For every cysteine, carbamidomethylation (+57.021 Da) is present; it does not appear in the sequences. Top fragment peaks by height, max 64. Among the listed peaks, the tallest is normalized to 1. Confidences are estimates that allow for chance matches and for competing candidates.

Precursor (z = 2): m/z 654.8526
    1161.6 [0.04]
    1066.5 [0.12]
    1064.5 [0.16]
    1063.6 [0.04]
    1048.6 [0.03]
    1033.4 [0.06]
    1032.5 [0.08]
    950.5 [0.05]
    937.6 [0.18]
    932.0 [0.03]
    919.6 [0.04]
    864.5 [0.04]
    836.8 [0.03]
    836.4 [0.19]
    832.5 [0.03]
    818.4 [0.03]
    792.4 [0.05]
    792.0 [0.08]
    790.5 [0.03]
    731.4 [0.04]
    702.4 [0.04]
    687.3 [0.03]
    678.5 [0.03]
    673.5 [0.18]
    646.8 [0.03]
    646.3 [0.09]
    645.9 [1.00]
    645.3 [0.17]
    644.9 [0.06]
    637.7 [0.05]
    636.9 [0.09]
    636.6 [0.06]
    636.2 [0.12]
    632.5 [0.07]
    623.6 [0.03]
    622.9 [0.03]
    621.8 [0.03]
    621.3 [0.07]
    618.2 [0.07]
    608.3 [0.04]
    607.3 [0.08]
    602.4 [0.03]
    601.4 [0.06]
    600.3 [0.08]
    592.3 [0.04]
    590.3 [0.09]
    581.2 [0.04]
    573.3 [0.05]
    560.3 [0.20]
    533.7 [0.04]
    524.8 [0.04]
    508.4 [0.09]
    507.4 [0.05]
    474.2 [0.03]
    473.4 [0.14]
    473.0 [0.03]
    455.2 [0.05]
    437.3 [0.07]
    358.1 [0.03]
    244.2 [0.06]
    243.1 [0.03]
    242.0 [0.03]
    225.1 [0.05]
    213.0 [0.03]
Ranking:
* ELETYLSPTKK (confidence 99%)
PTMs: none
Monoisotopic mass: 1307.6973 Da
Observed mass: 1307.691 Da
Residues the ladder does not order: T4-Y5, P8-K11
Ions assigned: 473.4: y(4), 560.3: y(5) +S, 673.5: y(6) +L, 937.6: y(8) +TY, 1066.5: y(9) +E, 590.3: y(10)++ +L, 636.2: b(5), 919.6: y(8)-H2O, 1048.6: y(9)-H2O, 1161.6: y(10)-H2O, 225.1: b(2)-H2O, 618.2: b(5)-H2O, 731.4: b(6)-H2O, 836.4: b(7) or y(7), 645.9: precursor-H2O++, 474.2: y(4) iso1

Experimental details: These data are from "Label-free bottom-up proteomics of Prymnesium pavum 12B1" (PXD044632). Biological source: Prymnesium parvum. Conditions of this sample: strain: 12B1; material: lyophilized cell pellet; extract: tryptic peptides (urea/SDS lysate). The sample was digested using trypsin. Acquired on Orbitrap Fusion with CID. Fragments were measured at unit resolution, so match them within 0.5 m/z.